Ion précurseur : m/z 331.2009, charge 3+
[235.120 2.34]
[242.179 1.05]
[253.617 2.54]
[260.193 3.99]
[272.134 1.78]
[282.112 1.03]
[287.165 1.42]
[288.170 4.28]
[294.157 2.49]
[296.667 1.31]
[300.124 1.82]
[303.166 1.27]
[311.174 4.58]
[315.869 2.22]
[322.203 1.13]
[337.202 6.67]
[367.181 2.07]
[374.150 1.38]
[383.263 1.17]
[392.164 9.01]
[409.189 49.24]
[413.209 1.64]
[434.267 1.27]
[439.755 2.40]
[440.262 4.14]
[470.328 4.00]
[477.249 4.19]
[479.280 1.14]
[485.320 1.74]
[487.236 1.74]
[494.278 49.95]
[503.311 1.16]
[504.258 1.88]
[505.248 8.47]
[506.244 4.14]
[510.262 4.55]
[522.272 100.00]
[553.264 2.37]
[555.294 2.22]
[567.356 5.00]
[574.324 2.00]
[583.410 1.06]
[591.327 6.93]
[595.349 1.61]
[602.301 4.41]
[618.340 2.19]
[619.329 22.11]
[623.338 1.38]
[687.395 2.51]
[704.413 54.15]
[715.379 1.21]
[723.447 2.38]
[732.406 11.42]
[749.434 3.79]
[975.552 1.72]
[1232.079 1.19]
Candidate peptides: {"HRDLPIKL": "90%"}
Modified residues: none | Chemical formula: C45H78N14O11 | Calculated mass: 990.5974 Da | Precursor mass error: -16.7 ppm | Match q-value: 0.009 | Protein match: Bifunctional glutamate/proline--tRNA ligase (EPRS1, P07814) | Location: 1137-1144 | Taxon: Homo sapiens | Precursor neutral mass: 990.581 Da
Peaks accounted for: {"y2-H2O": 242.18, "y2": 260.19, "RD internal": 272.13, "b3-NH3": 392.16, "b3": 409.19, "y4": 470.33, "a4": 494.28, "b4-H2O": 504.26, "b4-NH3": 505.25, "b4-NH3 isotope": 506.24, "b4": 522.27, "y5": 583.41, "a5": 591.33, "b5-NH3": 602.30, "b5": 619.33, "a6": 704.41, "b6-NH3": 715.38, "b6": 732.41}

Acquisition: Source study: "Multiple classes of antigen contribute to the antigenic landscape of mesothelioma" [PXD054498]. The sample was prepared from Homo sapiens. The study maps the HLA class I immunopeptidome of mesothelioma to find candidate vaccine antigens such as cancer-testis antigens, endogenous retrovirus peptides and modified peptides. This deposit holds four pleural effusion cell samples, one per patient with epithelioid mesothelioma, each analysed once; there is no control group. Sample details: material: pleural effusion cells; clinical group: epithelioid malignant pleural mesothelioma; extract: HLA class I peptides (W6/32 immunoprecipitation). The workflow contained no protease digestion step. The spectra were recorded on Bruker Daltonics timsTOF series.